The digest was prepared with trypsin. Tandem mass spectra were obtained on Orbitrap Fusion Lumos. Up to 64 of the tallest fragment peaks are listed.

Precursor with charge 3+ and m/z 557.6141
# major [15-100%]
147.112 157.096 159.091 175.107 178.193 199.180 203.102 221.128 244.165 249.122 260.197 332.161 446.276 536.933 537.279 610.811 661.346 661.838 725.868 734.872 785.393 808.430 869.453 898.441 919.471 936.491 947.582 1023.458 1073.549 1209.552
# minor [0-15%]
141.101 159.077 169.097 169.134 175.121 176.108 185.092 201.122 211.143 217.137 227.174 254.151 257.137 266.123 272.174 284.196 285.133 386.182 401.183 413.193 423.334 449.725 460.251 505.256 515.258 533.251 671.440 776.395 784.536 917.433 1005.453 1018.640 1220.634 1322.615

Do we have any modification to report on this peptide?
None to report.

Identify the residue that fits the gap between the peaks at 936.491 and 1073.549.
Gap: 137.058 | Match: histidine (H) | Residue mass: 137.059

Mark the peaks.
147.112 y1 | 260.197 y2 | 446.276 y3 | 808.430 y6 | 936.491 y7 | 1073.549 y8 | 537.279 y8²⁺ | 610.811 y9²⁺ | 734.872 y11²⁺ | 785.393 y12²⁺ | 203.102 b2 | 919.471 y7-NH3 | 725.868 y11-H2O²⁺ | 776.395 y12-H2O²⁺ | 185.092 b2-H2O | 332.161 b3-H2O | 175.107 a2 | 221.128 internal-TF-CO | 249.122 internal-TF | 257.137 internal-FH-CO | 266.123 internal-HQ | 285.133 internal-FH | 386.182 internal-TFH | 413.193 internal-FHQ | 515.258 internal-SQWL | 533.251 internal-FTFH | 159.091 W immonium | 176.108 a2 13C

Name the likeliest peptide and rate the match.
TTFTFHQFSQWLK (prob. 99%)

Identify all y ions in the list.
y1, y2, y3, y6, y7, y8, y9, y11 and y12.

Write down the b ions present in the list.
b2.

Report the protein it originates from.
Lipase maturation factor 2 (LMF2, Q9BU23), residues 350 to 362.

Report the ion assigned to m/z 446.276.
mz=446.276; ion=y3; description=the last 3 residues (WLK), charge 1+